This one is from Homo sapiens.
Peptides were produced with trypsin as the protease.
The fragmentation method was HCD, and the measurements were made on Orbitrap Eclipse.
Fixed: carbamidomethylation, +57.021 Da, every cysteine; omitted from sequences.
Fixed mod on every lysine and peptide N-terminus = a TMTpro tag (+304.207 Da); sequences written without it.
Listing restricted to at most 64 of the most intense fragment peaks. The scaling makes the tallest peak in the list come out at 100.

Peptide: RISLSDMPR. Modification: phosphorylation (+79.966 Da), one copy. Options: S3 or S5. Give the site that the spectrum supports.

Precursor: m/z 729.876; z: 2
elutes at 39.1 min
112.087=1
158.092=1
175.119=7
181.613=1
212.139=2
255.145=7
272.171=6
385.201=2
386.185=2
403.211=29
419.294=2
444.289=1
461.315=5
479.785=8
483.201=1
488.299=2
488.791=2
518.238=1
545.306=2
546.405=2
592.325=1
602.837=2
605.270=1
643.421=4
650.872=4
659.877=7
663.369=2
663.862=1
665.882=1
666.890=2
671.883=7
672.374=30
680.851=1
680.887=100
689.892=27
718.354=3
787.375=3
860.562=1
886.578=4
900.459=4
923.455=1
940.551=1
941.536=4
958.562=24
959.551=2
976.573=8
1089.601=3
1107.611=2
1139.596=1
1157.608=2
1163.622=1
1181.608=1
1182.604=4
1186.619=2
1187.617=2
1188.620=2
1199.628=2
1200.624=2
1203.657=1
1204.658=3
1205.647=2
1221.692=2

y5 at 605.270 and y6 at 718.354 will fit S3 but will not fit S5. S3 bears the modification, and the peptide is RIS(ph)LSDMPR.

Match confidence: 0.99
Annotated peaks: 175.12 -> y1, 272.17 -> y2, 403.21 -> y3, 518.24 -> y4, 605.27 -> y5, 718.35 -> y6, 461.32 -> b1, 158.09 -> y1-NH3, 255.15 -> y2-NH3, 385.20 -> y3-H2O, 386.19 -> y3-NH3, 787.38 -> y7-H3PO4, 900.46 -> y8-H3PO4, 643.42 -> b3-H3PO4, 958.56 -> b6-H3PO4, 479.79 -> b6-H3PO4^2, 1089.60 -> b7-H3PO4, 545.31 -> b7-H3PO4^2, 546.41 -> a2, 680.89 -> prec-H3PO4^2, 112.09 -> imm(R-NH3)